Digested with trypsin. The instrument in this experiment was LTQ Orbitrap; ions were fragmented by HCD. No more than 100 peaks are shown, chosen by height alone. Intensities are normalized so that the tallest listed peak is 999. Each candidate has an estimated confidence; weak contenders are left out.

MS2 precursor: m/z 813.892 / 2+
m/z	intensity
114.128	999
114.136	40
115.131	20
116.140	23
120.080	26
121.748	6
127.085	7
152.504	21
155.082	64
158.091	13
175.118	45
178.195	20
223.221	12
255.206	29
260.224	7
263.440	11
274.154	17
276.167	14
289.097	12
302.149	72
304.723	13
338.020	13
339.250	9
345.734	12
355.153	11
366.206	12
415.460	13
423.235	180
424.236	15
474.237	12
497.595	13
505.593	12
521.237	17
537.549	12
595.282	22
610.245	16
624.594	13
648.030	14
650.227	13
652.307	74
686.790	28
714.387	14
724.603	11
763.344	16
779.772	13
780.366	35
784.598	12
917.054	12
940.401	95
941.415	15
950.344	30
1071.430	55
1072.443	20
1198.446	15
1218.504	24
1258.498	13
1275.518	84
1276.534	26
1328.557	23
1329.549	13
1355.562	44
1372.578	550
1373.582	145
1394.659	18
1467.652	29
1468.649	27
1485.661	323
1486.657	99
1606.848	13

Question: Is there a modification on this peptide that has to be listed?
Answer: Yes. Modification list: dimethylation on the N-terminus and carbamidomethylation on C7.

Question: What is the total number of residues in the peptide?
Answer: Length: 14 residues.

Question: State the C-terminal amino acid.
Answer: The residue is arginine (R).

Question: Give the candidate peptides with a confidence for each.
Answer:
1. (+28.03)-IIPGFMC(+57.02)QGGDFTR (0.90)

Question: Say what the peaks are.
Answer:
m/z 114.128: a1
m/z 1372.578: y12
m/z 1485.661: y13
m/z 423.235: y3
m/z 1373.582: y12 13C
m/z 1486.657: y13 13C
m/z 940.401: y8
m/z 1275.518: y11
m/z 652.307: y6
m/z 302.149: PGF internal
m/z 155.082: PG internal
m/z 1071.430: y9
m/z 175.118: y1
m/z 1355.562: y12-17
m/z 780.366: y7
m/z 255.206: b2
m/z 1467.652: y13-18
m/z 686.790: y12(2+)
m/z 1468.649: y13-18 13C
m/z 120.080: immonium F
m/z 1218.504: y10
m/z 595.282: y5
m/z 1072.443: y9 13C
m/z 115.131: a1 13C
m/z 521.237: y4-17
m/z 763.344: y7-17
m/z 424.236: y3 13C
m/z 276.167: y2
m/z 1258.498: y11-17
m/z 158.091: y1-17
m/z 289.097: C(+57.02)Q internal
m/z 127.085: PG-28 internal

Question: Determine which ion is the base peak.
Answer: For m/z 114.128, the assignment is a1: the first residue (I), charge 1+, minus CO.

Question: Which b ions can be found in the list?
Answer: b2.